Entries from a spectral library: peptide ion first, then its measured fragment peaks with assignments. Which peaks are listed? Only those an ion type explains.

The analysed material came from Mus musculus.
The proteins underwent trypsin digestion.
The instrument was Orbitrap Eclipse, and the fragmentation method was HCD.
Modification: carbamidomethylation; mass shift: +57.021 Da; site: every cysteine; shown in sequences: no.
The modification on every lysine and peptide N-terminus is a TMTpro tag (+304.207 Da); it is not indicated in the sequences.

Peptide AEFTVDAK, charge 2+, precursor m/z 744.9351
305.215  537 [cleaved tag]
348.257  164 [a1]
376.252  460 [b1]
451.320  648 [y1]
477.299  110 [a2]
505.294  531 [b2]
522.357  914 [y2]
624.367  135 [a3]
637.384  499 [y3]
652.362  364 [b3]
725.416  67 [a4]
735.399  113 [b4-H2O]
735.928  86 [p-H2O 2+]
736.452  232 [y4]
753.410  514 [b4]
824.484  110 [a5]
834.468  121 [b5-H2O]
837.499  258 [y5]
852.478  281 [b5]
967.505  1000 [b6]
984.568  270 [y6]
1038.543  290 [b7]
1113.611  246 [y7]
Conf.: 0.99

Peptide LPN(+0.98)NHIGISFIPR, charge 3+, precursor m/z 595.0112
110.071  551 [immonium H]
120.081  89 [immonium F]
175.119  53 [y1]
252.109  63 [int(NH)]
255.145  150 [y2-NH3]
272.172  98 [y2]
305.215  99 [cleaved tag]
327.130  48 [int(PN(+0.98)N)]
390.304  108 [a1]
418.299  654 [b1]
432.238  38 [b5-H2O 2+]
441.244  286 [b5 2+]
526.297  50 [b7 2+]
526.799  63 [b7 2+ isotope]
532.324  39 [y4]
619.356  135 [y5]
630.378  184 [b3]
683.370  45 [y12 2+]
716.426  46 [a4]
732.440  67 [y6]
744.422  705 [b4]
789.462  1000 [y7]
881.481  39 [b5]
902.546  329 [y8]
1365.727  45 [y12]
Conf.: 0.95